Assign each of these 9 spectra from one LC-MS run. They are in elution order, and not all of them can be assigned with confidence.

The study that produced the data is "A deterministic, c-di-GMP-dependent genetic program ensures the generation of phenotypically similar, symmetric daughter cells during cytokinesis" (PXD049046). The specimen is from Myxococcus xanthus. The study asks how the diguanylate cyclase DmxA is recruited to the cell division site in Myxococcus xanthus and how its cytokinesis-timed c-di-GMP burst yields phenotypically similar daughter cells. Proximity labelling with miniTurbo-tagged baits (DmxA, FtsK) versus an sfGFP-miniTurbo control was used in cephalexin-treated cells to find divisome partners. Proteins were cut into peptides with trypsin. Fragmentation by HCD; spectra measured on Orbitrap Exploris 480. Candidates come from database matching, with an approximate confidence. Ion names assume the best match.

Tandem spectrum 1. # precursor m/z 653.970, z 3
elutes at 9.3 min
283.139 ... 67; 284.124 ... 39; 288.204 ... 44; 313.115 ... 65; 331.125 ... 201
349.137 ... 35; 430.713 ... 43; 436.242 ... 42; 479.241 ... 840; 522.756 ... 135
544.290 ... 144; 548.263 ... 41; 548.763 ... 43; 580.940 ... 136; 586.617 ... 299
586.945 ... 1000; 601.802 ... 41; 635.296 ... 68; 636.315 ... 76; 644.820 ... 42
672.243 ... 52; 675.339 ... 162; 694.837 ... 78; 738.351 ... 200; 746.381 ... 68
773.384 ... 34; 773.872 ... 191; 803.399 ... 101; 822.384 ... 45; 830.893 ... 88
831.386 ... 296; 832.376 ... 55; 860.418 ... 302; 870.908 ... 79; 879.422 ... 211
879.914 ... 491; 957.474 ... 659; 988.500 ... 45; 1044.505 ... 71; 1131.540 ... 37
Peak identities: 436.242 (y4), 636.315 (y6), 773.384 (y7), 860.418 (y8), 430.713 (y8^2), 988.500 (y9), 544.290 (y10^2), 601.802 (y11^2), 694.837 (y13^2), 738.351 (y14^2), 773.872 (y15^2), 831.386 (y16^2), 879.914 (y17^2), 586.945 (y17^3), 548.263 (y5-NH3), 822.384 (y16-H2O^2), 870.908 (y17-H2O^2), 284.124 (int PN[+0.9840]A)
Shortlist:
* SNPN[+0.9840]ASADDVKSHAESTTK (moderate, 70%)
* SN[+0.9840]PNASADDVKSHAESTTK (very low, 15%)
* SNPNASADDVKSHAESTTK via the M+1 peak (very low, 10%)

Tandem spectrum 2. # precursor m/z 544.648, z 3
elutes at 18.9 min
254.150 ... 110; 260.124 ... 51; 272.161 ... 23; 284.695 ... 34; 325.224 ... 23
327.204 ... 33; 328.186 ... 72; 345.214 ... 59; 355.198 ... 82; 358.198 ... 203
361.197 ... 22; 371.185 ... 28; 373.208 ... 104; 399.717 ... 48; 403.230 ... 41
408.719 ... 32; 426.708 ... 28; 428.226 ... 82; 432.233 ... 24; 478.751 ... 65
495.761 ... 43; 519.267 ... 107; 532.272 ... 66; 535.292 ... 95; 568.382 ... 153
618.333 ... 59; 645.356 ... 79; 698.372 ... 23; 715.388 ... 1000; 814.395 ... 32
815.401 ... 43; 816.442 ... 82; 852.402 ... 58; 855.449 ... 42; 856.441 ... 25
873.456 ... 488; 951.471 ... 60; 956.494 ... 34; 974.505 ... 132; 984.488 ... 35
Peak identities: -
Shortlist: unassigned

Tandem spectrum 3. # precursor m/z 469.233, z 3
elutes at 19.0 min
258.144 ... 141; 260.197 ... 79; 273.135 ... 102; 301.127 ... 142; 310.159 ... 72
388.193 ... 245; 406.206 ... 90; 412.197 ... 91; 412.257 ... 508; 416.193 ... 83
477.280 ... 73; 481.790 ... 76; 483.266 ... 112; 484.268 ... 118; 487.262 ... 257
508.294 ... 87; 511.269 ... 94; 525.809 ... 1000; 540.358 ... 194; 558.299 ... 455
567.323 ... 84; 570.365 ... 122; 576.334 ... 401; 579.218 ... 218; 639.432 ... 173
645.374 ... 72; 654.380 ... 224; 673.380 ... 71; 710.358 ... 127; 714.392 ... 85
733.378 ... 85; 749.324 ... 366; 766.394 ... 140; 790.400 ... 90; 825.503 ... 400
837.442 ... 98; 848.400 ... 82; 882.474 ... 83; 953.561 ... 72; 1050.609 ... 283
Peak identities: 388.193 (y4), 487.262 (y5), 558.299 (y6), 714.392 (y8), 301.127 (b2), 579.218 (b4), 749.324 (b6), 848.400 (b7), 273.135 (a2), 258.144 (int AVS)
Shortlist:
* HYYDIGVAVSGS[-18.0106]R (low, 50%)
* HYYDIGVAVS[-18.0106]GSR (very low, 35%)

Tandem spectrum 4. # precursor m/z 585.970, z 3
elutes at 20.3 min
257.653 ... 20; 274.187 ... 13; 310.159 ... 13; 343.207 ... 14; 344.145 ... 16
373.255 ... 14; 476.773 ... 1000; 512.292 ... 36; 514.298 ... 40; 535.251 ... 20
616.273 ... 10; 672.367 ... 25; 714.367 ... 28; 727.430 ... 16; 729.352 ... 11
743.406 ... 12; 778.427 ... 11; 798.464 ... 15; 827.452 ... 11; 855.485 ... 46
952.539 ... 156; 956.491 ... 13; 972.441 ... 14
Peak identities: 514.298 (y4), 257.653 (y4^2), 672.367 (y6), 743.406 (y7)
Shortlist:
* LIK[+226.0776]ESSEASAPLER (very low, 35%)

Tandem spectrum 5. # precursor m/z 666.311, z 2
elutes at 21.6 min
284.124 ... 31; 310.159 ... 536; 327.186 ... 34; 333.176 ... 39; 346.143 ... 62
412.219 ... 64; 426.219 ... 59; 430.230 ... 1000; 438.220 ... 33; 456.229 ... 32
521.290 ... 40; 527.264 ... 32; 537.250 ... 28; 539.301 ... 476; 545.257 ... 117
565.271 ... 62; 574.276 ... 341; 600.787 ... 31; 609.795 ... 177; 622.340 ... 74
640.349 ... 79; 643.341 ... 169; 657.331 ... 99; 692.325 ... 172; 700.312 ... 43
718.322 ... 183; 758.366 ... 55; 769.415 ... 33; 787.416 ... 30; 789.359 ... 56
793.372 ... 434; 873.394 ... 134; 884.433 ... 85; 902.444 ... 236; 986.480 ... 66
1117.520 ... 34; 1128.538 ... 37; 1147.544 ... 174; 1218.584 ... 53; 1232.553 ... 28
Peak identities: 643.341 (y5), 758.366 (y6), 873.394 (y7), 986.480 (y8), 1117.520 (y9), 1232.553 (y10), 346.143 (b3)
Shortlist:
* VDMLDDPELRE (high, 90%)
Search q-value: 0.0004

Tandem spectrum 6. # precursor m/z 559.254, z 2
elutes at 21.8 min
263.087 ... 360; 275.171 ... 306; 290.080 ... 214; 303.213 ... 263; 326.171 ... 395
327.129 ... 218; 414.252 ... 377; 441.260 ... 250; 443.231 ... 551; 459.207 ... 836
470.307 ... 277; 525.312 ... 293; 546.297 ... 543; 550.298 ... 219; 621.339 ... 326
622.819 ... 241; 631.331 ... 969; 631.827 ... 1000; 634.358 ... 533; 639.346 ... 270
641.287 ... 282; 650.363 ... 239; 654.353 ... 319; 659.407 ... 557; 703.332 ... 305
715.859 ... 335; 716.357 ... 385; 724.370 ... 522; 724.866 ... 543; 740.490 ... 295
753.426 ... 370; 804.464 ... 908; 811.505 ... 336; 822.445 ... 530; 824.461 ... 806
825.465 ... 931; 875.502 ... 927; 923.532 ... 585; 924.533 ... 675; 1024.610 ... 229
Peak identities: 263.087 (y2), 459.207 (y4), 703.332 (y6), 641.287 (b6-H2O)
Shortlist:
* SEPTPFPVED (moderate, 70%)

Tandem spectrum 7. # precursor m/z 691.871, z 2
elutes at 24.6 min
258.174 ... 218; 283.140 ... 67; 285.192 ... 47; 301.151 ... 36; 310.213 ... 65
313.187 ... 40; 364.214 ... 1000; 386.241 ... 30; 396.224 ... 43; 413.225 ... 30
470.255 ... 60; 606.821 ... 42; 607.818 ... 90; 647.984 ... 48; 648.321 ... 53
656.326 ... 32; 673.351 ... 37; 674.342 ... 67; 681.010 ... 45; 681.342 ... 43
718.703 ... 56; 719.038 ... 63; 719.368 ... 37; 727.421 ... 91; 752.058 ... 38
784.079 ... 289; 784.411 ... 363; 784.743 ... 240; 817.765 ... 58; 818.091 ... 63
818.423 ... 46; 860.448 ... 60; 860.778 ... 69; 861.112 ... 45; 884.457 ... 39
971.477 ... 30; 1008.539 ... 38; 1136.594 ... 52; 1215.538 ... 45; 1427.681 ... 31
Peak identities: 413.225 (y3), 1008.539 (y7), 606.821 (y9^2)
Shortlist:
* GLGFGAK[+226.0776]ITHR (very low, 25%)

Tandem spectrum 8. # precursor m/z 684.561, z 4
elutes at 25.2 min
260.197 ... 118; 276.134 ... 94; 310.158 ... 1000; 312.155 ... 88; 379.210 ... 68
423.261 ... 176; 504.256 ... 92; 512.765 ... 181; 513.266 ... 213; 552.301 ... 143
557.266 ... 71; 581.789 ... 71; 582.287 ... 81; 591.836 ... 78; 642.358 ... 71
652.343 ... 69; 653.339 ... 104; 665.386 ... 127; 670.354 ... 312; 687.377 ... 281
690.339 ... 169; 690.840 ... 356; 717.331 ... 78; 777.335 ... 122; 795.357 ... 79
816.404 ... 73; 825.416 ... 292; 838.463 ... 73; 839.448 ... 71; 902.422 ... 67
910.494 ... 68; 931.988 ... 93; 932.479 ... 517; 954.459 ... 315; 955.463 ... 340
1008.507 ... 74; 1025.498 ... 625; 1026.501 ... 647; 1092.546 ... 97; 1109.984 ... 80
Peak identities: 379.210 (y3), 1008.507 (y9), 795.357 (y13^2), 902.422 (y15^2), 1109.984 (y20^2)
Shortlist:
* GFIAQDDGGADVFC[+57.0215]HHTAIQTDGFR (low, 40%)

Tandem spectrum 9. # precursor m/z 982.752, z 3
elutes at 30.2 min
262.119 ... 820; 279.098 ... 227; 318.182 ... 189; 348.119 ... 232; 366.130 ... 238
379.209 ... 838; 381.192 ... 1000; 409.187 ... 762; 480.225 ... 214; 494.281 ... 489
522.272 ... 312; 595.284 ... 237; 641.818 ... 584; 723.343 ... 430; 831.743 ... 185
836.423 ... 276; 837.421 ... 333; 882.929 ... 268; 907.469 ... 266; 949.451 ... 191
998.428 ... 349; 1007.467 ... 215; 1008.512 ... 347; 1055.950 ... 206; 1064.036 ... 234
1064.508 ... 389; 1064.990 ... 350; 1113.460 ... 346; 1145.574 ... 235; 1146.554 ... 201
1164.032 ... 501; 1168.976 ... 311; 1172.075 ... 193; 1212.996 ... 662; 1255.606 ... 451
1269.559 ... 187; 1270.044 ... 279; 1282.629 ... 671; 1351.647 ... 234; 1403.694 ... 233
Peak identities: 379.209 (y3), 1055.950 (y18^2), 1113.460 (y19^2), 1212.996 (y21^2), 1269.559 (y22^2), 262.119 (b3), 409.187 (b4), 522.272 (b5), 1007.467 (b10), 1168.976 (y20-NH3^2), 381.192 (a4), 318.182 (int GFI)
Shortlist:
* GFGFIAQDNGEDVFC[+47.9847]HHTAINMDGFR (very low, 30%)